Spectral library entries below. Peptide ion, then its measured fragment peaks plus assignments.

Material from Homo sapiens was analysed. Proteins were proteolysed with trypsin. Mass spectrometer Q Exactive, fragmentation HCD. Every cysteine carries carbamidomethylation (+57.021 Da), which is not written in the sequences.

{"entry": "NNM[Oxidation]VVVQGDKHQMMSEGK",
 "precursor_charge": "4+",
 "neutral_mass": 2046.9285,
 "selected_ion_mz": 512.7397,
 "mz": [101.071, 104.053, 110.071, 120.081, 129.102, 130.086, 136.076, 143.118, 147.113, 150.102, 171.149, 178.097, 184.072, 195.040, 199.144, 203.121, 204.134, 212.066, 226.118, 228.134, 229.093, 235.144, 244.129, 251.150, 261.156, 272.172, 326.080, 376.128, 420.208, 439.740, 442.229, 448.715, 456.247, 459.201, 475.196, 485.281, 491.220, 503.752, 504.279, 551.249, 583.298, 590.286, 624.278, 632.275, 655.794, 679.299, 679.795, 687.298, 687.793, 696.305, 713.841, 737.841, 745.839, 762.325, 763.317, 764.429, 787.373, 795.372, 849.332, 878.464, 879.451, 896.411, 947.404, 948.405],
 "i": [149, 165, 181, 115, 1000, 188, 397, 79, 325, 83, 344, 81, 145, 87, 195, 130, 350, 151, 142, 75, 209, 326, 120, 81, 88, 76, 95, 101, 170, 79, 88, 245, 111, 85, 108, 75, 113, 82, 180, 111, 152, 147, 167, 192, 145, 129, 224, 104, 215, 102, 93, 172, 176, 432, 100, 110, 81, 92, 87, 187, 169, 88, 78, 90],
 "annotation": ["Q immonium", "M immonium", "H immonium", "", "y1-H2O", "y1-NH3", "", "", "y1", "", "", "", "", "", "", "", "y2", "b2-NH3", "", "", "b2", "", "", "", "", "", "", "b3", "y4", "", "", "", "", "", "b4", "", "", "", "", "y5", "", "", "y11^2+", "", "", "y12-H2O^2+", "y12-NH3^2+", "", "", "", "", "y13^2+", "", "", "", "", "y14^2+", "", "", "", "", "", "y8", "y8 13C"]}
P(correct): 85%
Alternative assignments: NNMVVVQGDKHQM[Oxidation]MSEGK (prob. 10%)